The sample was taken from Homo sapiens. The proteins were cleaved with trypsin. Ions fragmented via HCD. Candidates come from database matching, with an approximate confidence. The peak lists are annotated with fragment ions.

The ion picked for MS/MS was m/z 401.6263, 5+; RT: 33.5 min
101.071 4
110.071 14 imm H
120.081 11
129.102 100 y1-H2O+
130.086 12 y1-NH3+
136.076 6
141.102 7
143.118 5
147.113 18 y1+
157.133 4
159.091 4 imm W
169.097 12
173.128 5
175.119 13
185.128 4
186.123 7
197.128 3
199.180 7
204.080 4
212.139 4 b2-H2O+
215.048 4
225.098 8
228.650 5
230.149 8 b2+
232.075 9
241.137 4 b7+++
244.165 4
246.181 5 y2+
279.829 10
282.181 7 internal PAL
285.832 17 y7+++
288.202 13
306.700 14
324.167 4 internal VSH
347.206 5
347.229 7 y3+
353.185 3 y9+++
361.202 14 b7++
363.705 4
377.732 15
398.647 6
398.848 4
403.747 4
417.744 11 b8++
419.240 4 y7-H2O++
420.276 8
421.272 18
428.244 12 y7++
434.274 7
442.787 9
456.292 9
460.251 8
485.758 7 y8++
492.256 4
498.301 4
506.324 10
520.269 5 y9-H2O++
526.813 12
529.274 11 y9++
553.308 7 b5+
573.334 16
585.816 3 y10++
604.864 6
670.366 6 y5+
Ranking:
* TKVSHPALLSDGKWHTVK [almost certain, 99%]
Monoisotopic mass: 2003.0952 Da; Mass error: -0.1 ppm; Matched intensity: 48%; Source protein: Laminin subunit alpha-1 (LAMA1, P25391); Species: Homo sapiens; Measured neutral mass: 2003.095 Da; Residues whose order the peaks leave open: T1-K2, V3-H5, P6-A7, G12-K13, W14-H15